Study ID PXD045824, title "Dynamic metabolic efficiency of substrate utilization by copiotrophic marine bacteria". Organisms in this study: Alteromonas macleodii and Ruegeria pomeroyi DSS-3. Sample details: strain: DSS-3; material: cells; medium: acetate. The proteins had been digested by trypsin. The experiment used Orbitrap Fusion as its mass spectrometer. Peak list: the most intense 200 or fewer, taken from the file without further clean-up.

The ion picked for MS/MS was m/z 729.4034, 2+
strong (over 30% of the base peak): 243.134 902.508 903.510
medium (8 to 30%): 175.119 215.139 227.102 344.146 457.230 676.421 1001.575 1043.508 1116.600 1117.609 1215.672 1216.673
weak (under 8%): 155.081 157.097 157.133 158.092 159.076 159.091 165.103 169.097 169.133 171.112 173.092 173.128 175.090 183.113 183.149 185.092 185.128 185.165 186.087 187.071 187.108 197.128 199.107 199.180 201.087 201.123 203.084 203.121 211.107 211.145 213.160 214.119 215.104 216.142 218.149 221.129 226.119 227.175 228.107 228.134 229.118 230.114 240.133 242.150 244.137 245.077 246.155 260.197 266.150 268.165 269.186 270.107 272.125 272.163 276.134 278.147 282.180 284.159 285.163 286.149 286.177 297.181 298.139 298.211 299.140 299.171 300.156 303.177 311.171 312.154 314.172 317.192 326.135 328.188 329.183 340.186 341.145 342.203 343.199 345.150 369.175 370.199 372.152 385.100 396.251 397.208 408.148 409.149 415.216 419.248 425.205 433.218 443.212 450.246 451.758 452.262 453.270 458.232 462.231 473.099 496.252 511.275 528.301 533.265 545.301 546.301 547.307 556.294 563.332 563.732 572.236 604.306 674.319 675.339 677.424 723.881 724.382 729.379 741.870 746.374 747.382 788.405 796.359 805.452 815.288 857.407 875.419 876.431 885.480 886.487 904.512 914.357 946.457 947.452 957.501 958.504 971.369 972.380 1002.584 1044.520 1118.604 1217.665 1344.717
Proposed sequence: IEVDVPEILFQR (prob. 99%)
PTMs: none | Formula: C67H108N16O20 | Calculated monoisotopic mass: 1456.7926 Da | Mass error: -0.2 ppm | Intensity explained: 72% | Backbone bonds with an ion: 11 of 11 | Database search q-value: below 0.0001 | Measured neutral mass: 1456.792 Da | Residues the ladder does not order: none
Ions assigned: 158.092 is y1-NH3; 169.133 is int(VP-CO); 175.119 is y1; 187.108 is int(VD-CO); 197.128 is int(VP); 199.107 is int(PE-CO); 199.180 is int(IL-CO); 201.123 is int(EV-CO); 211.107 is int(EV-H2O); 215.104 is int(VD); 215.139 is a2; 216.142 is a2 iso1; 227.102 is int(PE); 227.175 is int(IL); 228.107 is int(PE) iso1; 229.118 is int(EV); 243.134 is b2; 244.137 is b2 iso1; 276.134 is int(FQ); 286.149 is y2-NH3; 303.177 is y2; 312.154 is int(DVP); 314.172 is int(VDV); 326.135 is int(EVD-H2O); 340.186 is int(PEI); 342.203 is b3; 344.146 is int(EVD); 345.150 is int(EVD) iso1; 433.218 is y3-NH3; 443.212 is int(EVDV); 450.246 is y3; 451.758 is y7++; 452.262 is y7++ iso1; 453.270 is int(PEIL); 457.230 is b4; 458.232 is b4 iso1; 528.301 is a5; 556.294 is b5; 563.332 is y4; 676.421 is y5; 677.424 is y5 iso1; 805.452 is y6; 885.480 is y7-NH3; 886.487 is y7-NH3 iso1; 902.508 is y7; 903.510 is y7 iso1; 904.512 is y7 iso2; 1001.575 is y8; 1002.584 is y8 iso1; 1116.600 is y9; 1117.609 is y9 iso1; 1118.604 is y9 iso2; 1215.672 is y10; 1216.673 is y10 iso1; 1344.717 is y11